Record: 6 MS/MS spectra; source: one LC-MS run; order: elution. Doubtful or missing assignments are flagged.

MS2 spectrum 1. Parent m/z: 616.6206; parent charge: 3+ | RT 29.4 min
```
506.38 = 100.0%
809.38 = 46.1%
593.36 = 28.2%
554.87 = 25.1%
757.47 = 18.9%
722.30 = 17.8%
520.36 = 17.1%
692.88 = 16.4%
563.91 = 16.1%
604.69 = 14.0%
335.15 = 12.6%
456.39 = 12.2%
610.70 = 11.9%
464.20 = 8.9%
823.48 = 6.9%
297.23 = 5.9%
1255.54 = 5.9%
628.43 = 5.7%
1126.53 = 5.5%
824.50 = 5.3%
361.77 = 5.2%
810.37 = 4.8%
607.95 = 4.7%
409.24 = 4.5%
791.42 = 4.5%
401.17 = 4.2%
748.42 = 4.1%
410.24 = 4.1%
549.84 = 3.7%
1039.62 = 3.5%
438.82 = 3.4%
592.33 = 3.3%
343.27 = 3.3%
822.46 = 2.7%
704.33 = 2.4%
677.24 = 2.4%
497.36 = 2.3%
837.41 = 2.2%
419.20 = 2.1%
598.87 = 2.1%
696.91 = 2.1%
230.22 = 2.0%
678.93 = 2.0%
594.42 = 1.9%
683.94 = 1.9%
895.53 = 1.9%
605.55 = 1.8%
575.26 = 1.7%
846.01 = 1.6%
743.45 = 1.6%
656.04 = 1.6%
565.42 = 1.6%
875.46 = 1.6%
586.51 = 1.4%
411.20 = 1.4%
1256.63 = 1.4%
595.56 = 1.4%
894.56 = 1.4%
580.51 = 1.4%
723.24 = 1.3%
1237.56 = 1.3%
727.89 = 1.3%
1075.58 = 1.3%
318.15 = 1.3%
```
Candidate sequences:
#1 (tmt)-IIHE(-h2o)DGYSEEEC(cam)R (confidence 0.35)
#2 (tmt)-IIHED(-h2o)GYSEEEC(cam)R (confidence 0.35)
#3 (tmt)-IIHEDGYSEE(-h2o)EC(cam)R (confidence 0.10)
Labelled peaks for the leading candidate:
* 506.38 = y8-H2O^2
* 809.38 = y6
* 593.36 = b3 or y4
* 554.87 = b8-H2O^2
* 757.47 = b11^2
* 722.30 = y5
* 520.36 = b7^2
* 692.88 = b10^2
* 563.91 = b8^2 or y9-H2O^2
* 335.15 = y2
* 456.39 = b2
* 610.70 = prec-H2O^3
* 464.20 = y3
* 1126.53 = b8
* 361.77 = y5^2
* 810.37 = y6+i
* 748.42 = b11-H2O^2
* 1039.62 = b7
* 438.82 = b6^2
* 343.27 = b1
* 837.41 = b12^2
* 696.91 = y11^2
* 723.24 = y5+i

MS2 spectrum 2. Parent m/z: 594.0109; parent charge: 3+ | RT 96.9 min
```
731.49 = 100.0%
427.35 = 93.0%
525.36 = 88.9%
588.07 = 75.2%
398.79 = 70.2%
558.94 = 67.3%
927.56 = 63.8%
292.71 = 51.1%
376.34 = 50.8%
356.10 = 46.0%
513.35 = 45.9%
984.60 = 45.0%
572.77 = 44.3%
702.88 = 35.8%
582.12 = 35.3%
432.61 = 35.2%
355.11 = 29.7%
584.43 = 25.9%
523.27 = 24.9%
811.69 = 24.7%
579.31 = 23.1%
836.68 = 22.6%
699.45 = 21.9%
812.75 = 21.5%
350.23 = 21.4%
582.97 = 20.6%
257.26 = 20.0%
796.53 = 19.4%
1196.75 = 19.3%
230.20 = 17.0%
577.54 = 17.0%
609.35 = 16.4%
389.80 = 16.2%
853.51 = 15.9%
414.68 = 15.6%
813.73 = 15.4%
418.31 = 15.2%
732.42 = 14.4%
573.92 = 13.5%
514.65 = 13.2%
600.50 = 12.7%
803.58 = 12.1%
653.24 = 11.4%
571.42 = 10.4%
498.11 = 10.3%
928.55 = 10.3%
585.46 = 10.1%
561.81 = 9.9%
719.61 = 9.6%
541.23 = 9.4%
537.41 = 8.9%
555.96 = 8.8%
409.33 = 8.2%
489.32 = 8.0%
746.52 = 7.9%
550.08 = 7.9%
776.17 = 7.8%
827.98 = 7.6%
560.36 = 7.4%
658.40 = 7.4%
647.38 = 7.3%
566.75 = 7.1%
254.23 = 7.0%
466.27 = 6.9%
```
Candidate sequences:
#1 (tmt)-ISLGMPVGPN(deam)AHK(tmt) (confidence 0.99)
Precursor mass error: -0.6 ppm
Intensity explained: 58%
Cleavages seen: 10 of 12
Labelled peaks:
* 731.49 = b5
* 427.35 = y6^2
* 525.36 = y8^2
* 588.07 = prec-H2O^3
* 398.79 = y5^2
* 927.56 = b7
* 292.71 = y3^2
* 376.34 = y1
* 513.35 = y2
* 984.60 = b8
* 702.88 = b12^2
* 584.43 = y3
* 699.45 = y4
* 350.23 = y4^2
* 257.26 = y2^2
* 796.53 = y5
* 1196.75 = b10
* 853.51 = y6
* 414.68 = b6^2
* 732.42 = b5+i
* 600.50 = b4
* 928.55 = b7+i
* 585.46 = y3+i
* 719.61 = y12^2
* 541.23 = b9^2

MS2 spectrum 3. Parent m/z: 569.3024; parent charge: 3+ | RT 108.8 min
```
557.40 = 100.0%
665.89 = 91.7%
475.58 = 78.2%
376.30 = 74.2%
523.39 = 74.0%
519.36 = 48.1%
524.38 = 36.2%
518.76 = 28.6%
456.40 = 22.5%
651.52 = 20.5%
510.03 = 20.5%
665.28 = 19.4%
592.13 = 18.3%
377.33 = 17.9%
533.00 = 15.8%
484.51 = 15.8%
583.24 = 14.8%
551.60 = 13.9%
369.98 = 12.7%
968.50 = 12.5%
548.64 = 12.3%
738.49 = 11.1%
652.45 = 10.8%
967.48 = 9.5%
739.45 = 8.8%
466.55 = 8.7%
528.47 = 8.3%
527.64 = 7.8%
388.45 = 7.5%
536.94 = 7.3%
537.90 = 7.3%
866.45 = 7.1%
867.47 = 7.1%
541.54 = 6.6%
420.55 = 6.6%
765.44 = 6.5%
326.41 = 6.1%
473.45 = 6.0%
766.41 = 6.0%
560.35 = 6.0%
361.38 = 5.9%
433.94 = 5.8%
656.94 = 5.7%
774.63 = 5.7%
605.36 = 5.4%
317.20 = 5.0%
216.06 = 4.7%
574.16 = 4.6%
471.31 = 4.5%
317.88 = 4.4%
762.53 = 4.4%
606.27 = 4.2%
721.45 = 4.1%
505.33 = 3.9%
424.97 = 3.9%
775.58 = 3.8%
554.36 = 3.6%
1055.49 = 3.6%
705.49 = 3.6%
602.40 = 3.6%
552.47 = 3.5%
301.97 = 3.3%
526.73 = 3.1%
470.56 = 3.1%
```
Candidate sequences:
#1 (tmt)-MMLC(cam)TTSQFK(tmt) at M+1 (confidence 0.99)
Intensity explained: 43%
Cleavages seen: 8 of 9
Labelled peaks:
* 475.58 = b6-H2O^2
* 376.30 = y1
* 523.39 = y2
* 518.76 = b7-H2O^2
* 651.52 = y3
* 665.28 = b9^2
* 592.13 = b8^2
* 377.33 = y1+i
* 484.51 = b6^2
* 369.98 = y4^2
* 738.49 = y4
* 652.45 = y3+i
* 967.48 = b6
* 866.45 = b5
* 765.44 = b4
* 361.38 = b1
* 433.94 = b5^2
* 605.36 = b3
* 721.45 = y4-NH3
* 505.33 = y2-H2O

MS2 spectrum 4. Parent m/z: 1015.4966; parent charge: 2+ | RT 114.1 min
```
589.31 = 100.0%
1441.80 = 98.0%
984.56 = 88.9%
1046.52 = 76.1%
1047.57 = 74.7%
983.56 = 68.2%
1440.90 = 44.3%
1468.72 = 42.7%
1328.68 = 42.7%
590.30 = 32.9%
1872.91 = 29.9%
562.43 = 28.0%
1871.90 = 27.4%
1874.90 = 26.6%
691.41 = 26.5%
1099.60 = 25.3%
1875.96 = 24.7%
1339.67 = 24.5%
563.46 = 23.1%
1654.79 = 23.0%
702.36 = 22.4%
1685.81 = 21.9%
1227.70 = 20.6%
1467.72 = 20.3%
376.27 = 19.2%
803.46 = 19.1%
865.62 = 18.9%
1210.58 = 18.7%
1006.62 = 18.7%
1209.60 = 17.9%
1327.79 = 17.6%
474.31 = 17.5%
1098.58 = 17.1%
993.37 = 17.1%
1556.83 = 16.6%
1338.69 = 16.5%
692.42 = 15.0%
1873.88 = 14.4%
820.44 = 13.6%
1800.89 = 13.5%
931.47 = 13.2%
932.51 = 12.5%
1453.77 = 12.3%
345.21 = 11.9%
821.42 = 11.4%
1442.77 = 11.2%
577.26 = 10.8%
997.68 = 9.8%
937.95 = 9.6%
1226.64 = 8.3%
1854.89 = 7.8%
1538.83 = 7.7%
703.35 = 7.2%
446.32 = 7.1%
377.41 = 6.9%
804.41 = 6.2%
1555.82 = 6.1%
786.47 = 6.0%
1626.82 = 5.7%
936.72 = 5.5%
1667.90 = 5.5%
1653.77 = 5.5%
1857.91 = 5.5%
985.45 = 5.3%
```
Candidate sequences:
#1 (tmt)-DEDLTQDYEEWK(tmt) at M+1 (confidence 0.99)
Intensity explained: 45%
Cleavages seen: 11 of 11
Labelled peaks:
* 589.31 = b3
* 1046.52 = b7
* 983.56 = y5
* 1440.90 = y9
* 590.30 = b3+i
* 562.43 = y2
* 691.41 = y3
* 702.36 = b4
* 1467.72 = b10
* 376.27 = y1
* 803.46 = b5
* 1209.60 = b8
* 1327.79 = y8
* 474.31 = b2
* 1098.58 = y6
* 1338.69 = b9
* 692.42 = y3+i
* 820.44 = y4
* 931.47 = b6
* 345.21 = b1
* 1226.64 = y7
* 1538.83 = y10-NH3
* 703.35 = b4+i
* 446.32 = a2
* 377.41 = y1+i
* 804.41 = b5+i
* 1555.82 = y10
* 786.47 = b5-NH3
* 1667.90 = y11-NH3
* 1653.77 = b11

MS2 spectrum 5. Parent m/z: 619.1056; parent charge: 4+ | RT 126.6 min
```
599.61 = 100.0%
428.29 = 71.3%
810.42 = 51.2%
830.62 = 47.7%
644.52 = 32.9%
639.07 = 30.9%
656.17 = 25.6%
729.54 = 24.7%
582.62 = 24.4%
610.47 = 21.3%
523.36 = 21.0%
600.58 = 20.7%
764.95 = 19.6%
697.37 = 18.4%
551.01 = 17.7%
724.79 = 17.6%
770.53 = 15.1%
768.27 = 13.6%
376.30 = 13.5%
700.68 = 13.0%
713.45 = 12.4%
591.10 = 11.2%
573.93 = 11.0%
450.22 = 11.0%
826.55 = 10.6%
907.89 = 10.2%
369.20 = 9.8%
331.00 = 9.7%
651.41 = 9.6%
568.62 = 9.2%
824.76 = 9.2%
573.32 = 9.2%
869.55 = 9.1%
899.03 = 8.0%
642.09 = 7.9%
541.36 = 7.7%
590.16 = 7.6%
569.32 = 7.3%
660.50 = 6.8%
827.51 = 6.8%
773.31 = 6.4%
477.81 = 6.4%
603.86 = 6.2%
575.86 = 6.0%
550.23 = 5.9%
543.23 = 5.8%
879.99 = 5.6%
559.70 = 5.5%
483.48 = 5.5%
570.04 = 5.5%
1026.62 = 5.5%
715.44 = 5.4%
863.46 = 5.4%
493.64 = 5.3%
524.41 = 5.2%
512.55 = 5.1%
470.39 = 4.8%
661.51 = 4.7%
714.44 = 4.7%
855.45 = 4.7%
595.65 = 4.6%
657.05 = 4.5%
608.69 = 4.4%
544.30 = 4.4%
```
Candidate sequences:
#1 (tmt)-TPN(deam)GLILSHLPNGPTAHFK(tmt) (confidence 0.95)
Precursor mass error: +1.5 ppm
Intensity explained: 49%
Cleavages seen: 12 of 18
Labelled peaks:
* 599.61 = y9^2
* 428.29 = b2
* 644.52 = y16^3
* 639.07 = b10^2
* 656.17 = y10^2
* 582.62 = b9^2
* 523.36 = y2
* 551.01 = y8^2
* 724.79 = y11^2
* 768.27 = y12^2
* 376.30 = y1
* 713.45 = b5
* 826.55 = b6
* 907.89 = b16^2
* 824.76 = y13^2
* 573.32 = b9-H2O^2
* 660.50 = y3
* 827.51 = b6+i
* 1026.62 = b8
* 524.41 = y2+i

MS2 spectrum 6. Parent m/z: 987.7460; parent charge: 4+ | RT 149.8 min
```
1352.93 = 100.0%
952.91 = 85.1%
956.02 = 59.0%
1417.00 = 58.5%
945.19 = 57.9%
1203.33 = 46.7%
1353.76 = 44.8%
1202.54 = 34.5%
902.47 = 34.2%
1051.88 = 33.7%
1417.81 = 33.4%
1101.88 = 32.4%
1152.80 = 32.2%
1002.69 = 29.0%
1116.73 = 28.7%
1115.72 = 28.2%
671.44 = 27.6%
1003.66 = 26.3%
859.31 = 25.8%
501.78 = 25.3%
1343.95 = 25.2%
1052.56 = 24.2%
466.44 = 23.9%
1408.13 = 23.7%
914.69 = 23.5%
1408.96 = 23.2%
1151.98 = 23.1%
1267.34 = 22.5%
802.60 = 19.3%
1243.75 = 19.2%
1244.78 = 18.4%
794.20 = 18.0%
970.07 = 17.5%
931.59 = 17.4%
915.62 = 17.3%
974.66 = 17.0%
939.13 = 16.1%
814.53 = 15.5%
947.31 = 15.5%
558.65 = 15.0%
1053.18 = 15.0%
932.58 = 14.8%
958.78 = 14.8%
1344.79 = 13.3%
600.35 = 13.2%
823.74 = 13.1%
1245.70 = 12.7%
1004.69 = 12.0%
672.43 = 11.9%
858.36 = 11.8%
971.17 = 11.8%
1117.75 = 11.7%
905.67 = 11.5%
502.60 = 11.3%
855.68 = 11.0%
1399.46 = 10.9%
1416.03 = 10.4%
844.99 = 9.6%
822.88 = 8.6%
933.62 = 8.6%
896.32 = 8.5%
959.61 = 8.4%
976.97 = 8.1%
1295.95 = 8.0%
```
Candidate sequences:
#1 (tmt)-ELQAMEALQN(deam)GQTTVEGSIEGQSAGAASHAMIEK(tmt) at M+2 (confidence 0.50)
Labelled peaks:
* 1202.54 = y22^2
* 1051.88 = y19^2
* 1002.69 = b7
* 1115.72 = y8 or b8
* 671.44 = b4
* 1151.98 = y21^2
* 802.60 = b5 or y5-H2O
* 1243.75 = y10 or b9
* 794.20 = y14^2
* 931.59 = b6
* 974.66 = a7
* 558.65 = y8^2 or b8^2
* 958.78 = y17^2
* 600.35 = b3 or y3-H2O
* 672.43 = b4+i

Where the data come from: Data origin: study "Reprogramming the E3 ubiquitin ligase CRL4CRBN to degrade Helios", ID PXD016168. Sampled organism(s): Homo sapiens. Experimental condition: run type: fraction series; strain: Jurkat; material: cells; health: T-cell acute lymphoblastic leukemia cell line; time: 4 hours; tmt channels: vehicle (DMSO) x3, ALV1 1 µM, ALV2 1 µM; fraction: 11. The peptides result from digestion with trypsin. Spectra from Orbitrap Fusion Lumos, fragmentation method CID. Low-resolution MS/MS; allow 0.5 m/z on fragment masses.